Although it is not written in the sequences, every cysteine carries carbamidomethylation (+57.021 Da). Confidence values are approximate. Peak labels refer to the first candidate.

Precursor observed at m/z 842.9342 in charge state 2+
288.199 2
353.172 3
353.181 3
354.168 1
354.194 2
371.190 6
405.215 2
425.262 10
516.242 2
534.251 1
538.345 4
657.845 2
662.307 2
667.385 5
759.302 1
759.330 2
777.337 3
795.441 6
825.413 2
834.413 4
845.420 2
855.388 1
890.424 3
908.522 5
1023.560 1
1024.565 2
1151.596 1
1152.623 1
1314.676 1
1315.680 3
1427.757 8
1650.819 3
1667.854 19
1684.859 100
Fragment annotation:
288.199 → y2
353.181 → b3-H2O
354.168 → b3-NH3
371.190 → b3
425.262 → y3
516.242 → b4-H2O
534.251 → b4
538.345 → y4
657.845 → y10++
662.307 → b5
667.385 → y5
759.330 → b6-H2O
777.337 → b6
795.441 → y6
834.413 → prec-NH3++
890.424 → b7
908.522 → y7
1023.560 → y8
1151.596 → y9
1314.676 → y10
1427.757 → y11
1684.859 → prec
Proposed peptide: EQLYQDIQEIHLR
Certainty: 99%
Modified residues: none; Molecular formula: C74H117N21O24; Error: -2.5 ppm; Bond coverage: 10 of 12

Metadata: The sample comes from Akkermansia muciniphila ATCC BAA-835. Recorded for this sample: strain: ATCC BAA-835; treatment: monoculture; medium: BHI base medium; material: cell pellet; time: 24 h. Protease: trypsin. Recorded on timsTOF Pro.